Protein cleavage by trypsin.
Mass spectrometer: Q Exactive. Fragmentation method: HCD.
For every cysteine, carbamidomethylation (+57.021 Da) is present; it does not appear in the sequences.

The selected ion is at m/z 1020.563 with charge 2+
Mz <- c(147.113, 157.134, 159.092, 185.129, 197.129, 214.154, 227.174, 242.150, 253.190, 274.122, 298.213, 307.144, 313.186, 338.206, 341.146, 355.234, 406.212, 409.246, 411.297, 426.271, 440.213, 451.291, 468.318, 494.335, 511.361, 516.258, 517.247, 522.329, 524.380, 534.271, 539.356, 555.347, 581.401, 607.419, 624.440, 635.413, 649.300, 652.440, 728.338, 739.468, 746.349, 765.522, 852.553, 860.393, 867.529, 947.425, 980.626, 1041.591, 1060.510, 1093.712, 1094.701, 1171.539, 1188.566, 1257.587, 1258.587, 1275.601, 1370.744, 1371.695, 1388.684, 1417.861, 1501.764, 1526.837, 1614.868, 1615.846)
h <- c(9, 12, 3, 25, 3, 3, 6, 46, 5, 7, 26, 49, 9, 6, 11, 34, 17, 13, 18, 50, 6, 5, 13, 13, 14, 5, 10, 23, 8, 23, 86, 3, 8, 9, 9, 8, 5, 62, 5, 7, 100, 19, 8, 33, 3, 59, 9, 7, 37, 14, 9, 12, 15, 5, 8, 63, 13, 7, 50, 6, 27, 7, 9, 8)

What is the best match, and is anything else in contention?
#1 AIIQLILSQLSNPDQVCK 0.99

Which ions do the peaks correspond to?
y(1) (147.113) | y(2) (307.144) | y(3) (406.212) | y(4) (534.271) | y(5) (649.300) | y(6) (746.349) | y(7) (860.393) | y(8) (947.425) | y(9) (1060.510) | y(10) (1188.566) | y(11) (1275.601) | y(12) (1388.684) | y(13) (1501.764) | b(2) (185.129) | b(3) (298.213) | b(4) (426.271) | b(5) (539.356) | b(6) (652.440) | b(7) (765.522) | b(8) (852.553) | y(4)-H2O (516.258) | y(4)-NH3 (517.247) | y(6)-H2O (728.338) | y(10)-NH3 (1171.539) | y(11)-H2O (1257.587) | b(4)-NH3 (409.246) | b(5)-NH3 (522.329) | b(6)-NH3 (635.413) | a(2) (157.134) | a(5) (511.361) | internal IQ-CO (214.154) | internal II (227.174) | internal IQ (242.150) | internal PDQ (341.146) | internal IIQ (355.234) | internal PDQV (440.213) | internal IIQL (468.318) | y(11)-H2O 13C (1258.587)